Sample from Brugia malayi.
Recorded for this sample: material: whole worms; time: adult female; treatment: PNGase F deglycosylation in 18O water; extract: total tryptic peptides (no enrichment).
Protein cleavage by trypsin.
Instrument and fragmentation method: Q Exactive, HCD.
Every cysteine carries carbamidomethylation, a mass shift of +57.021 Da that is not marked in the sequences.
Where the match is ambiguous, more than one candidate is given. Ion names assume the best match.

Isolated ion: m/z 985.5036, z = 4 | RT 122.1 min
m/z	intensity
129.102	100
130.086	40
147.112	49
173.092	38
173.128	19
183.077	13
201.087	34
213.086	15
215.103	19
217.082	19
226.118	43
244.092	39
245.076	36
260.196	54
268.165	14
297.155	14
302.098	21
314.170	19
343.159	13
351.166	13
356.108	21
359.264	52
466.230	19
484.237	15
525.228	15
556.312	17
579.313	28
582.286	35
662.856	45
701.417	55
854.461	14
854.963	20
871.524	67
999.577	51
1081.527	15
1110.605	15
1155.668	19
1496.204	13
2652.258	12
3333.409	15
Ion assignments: [(129.102, "y1-H2O"), (130.086, "y1-NH3"), (147.112, "y1"), (173.092, "a2"), (183.077, "b2-H2O"), (201.087, "b2"), (215.103, "int(VD)"), (217.082, "int(DE-CO)"), (226.118, "int(PQ)"), (244.092, "int(QD)"), (245.076, "int(DE)"), (260.196, "y2"), (297.155, "int(PQA)"), (302.098, "int(DEG)"), (314.170, "b3"), (343.159, "int(NEV)"), (359.264, "y3"), (484.237, "b5-H2O"), (582.286, "int(PQAAVD)"), (662.856, "b13^2"), (701.417, "y6"), (854.461, "b17^2"), (854.963, "b17^2 iso1"), (871.524, "y8"), (999.577, "y9"), (1110.605, "b11"), (1155.668, "y11")]
Suggested sequence: EALSTLKPQAAVDVGNIQDEMETVDEGVQGINEVVLK
ID confidence: 0.90
PTMs: none
Chemical formula: C168H280N44O62S
Monoisotopic mass: 3937.9830 Da
Error: +0.6 ppm
Backbone bonds with an ion: 12 of 36
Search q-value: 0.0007